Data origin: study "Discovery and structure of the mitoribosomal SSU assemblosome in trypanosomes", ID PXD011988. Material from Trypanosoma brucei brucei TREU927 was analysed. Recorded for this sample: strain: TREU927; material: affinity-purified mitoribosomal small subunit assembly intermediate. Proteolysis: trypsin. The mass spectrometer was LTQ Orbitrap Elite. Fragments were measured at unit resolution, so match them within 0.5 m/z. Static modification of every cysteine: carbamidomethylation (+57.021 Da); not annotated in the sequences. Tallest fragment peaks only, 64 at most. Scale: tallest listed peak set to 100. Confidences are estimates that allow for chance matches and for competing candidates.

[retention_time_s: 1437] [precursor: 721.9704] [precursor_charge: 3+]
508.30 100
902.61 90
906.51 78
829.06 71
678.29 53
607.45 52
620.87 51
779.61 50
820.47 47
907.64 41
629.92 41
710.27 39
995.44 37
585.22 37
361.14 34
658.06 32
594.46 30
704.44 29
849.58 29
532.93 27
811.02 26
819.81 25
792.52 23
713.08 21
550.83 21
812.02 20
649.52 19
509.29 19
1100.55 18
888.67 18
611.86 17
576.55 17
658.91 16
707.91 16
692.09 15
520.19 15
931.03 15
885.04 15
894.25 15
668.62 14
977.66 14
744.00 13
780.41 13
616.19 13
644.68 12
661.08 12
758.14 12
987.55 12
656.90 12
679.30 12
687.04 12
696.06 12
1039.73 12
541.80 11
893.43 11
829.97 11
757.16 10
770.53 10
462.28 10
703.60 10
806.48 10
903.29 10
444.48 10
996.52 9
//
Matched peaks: y4 (508.30) | b18++ (902.61) | y9 (906.51) | b17++ (829.06) | y6 (678.29) | y5 (607.45) | b16++ (779.61) | y9 isotope (907.64) | b12++ (629.92) | b20++ (995.44) | y3 (361.14) | b13++ (658.06) | b11++ (594.46) | y8 (849.58) | y11++ (532.93) | y7 (792.52) | b10++ (550.83) | y4 isotope (509.29) | b10 (1100.55) | b19++ (931.03) | y10 (977.66) | b15++ (744.00) | b14++ (687.04) | b16-H2O++ (770.53)
Candidates, best first:
* DTHDVEGCDASAGGNAVFGER - 0.99
PTMs: only the fixed ones; Calculated monoisotopic mass: 2162.8923 Da; Matched intensity: 57%; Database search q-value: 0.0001; Protein's organism: Trypanosoma brucei